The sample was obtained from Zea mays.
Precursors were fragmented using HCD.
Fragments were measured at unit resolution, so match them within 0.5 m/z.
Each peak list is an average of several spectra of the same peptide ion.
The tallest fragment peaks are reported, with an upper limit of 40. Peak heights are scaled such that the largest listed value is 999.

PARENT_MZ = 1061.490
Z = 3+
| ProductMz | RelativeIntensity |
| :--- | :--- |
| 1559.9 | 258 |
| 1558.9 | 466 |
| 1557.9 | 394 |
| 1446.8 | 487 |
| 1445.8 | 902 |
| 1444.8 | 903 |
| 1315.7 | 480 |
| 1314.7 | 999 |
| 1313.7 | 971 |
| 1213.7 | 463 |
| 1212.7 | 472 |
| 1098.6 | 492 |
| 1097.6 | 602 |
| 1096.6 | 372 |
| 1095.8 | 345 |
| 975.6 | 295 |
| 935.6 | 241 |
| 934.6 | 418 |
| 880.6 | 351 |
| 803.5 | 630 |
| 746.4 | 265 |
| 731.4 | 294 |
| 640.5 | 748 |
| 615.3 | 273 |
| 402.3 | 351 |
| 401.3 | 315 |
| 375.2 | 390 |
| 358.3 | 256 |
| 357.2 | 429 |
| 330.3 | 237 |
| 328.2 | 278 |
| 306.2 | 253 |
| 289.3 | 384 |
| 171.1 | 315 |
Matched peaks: y3 (289.3); b3 (306.2); b4-H2O (375.2); y4 (402.3); y6 (640.5); y7 (803.5); b9 (880.6); y8 (934.6); b10-H2O (975.6); y19++ (1095.8); y9 (1097.6); y9 13C (1098.6); y10 (1212.7); y11 (1313.7); y11 13C (1314.7); y12 (1444.8); y12 13C (1445.8); y13 (1557.9); y13 13C (1558.9)
Suggested sequence: FGTSSTGELLTDEESALMTDYMYHTLAAK
Probability: 0.90
Mods: none
Chemical formula: C138H212N32O50S2
Intensity explained: 68%
Residues whose order the peaks leave open: F1-T3, S4-L9, T11-A16, H24-T25, A27-K29